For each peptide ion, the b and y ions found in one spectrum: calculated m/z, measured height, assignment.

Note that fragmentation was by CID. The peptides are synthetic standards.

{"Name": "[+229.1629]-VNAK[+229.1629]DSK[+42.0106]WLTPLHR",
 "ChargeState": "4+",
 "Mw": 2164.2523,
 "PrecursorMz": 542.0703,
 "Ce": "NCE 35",
 "ions": [[175.119,2,"y1"],[261.661,9,"y4^2"],[312.178,7,"y2"],[329.239,1,"b1"],[415.252,2,"b7^3"],[425.262,3,"y3"],[436.292,6,"b4^2"],[443.282,1,"b2"],[461.767,6,"y7^2"],[477.278,14,"b8^3"],[493.805,17,"b5^2"],[514.319,4,"b3"],[514.973,8,"b9^3"],[522.315,51,"y4"],[537.321,7,"b6^2"],[546.819,1,"y8^2"],[548.656,5,"b10^3"],[551.321,1,"y11^3"],[575.000,1,"y12^3"],[581.006,1,"b11^3"],[590.335,2,"y9^2"],[622.374,100,"b7^2"],[623.362,44,"y5"],[664.387,8,"b13^3"],[715.414,57,"b8^2"],[736.446,12,"y6"],[771.956,18,"b9^2"],[822.480,10,"b10^2"],[919.018,1,"y13^2"],[922.526,5,"y7"],[927.548,2,"b12^2"]]}

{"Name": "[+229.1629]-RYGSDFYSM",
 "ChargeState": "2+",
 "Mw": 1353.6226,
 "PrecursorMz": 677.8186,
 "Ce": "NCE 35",
 "ions": [[237.090,4,"y2"],[347.198,1,"b4^2"],[386.271,2,"b1"],[400.154,1,"y3"],[404.711,100,"b5^2"],[478.245,13,"b6^2"],[547.222,2,"y4"],[559.777,31,"b7^2"],[603.293,21,"b8^2"],[808.415,17,"b5"],[955.484,8,"b6"],[1118.547,9,"b7"],[1205.579,1,"b8"]]}

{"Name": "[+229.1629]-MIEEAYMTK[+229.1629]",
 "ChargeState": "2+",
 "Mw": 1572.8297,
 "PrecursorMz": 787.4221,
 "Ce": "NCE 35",
 "ions": [[361.211,71,"b1"],[376.276,38,"y1"],[386.217,2,"y4^2"],[474.295,56,"b2"],[477.323,50,"y2"],[603.337,80,"b3"],[607.320,5,"y8^2"],[608.364,70,"y3"],[732.380,100,"b4"],[771.427,79,"y4"],[803.417,52,"b5"],[842.464,78,"y5"],[966.480,68,"b6"],[971.507,69,"y6"],[1097.521,43,"b7"],[1100.550,81,"y7"],[1198.569,27,"b8"],[1213.634,87,"y8"]]}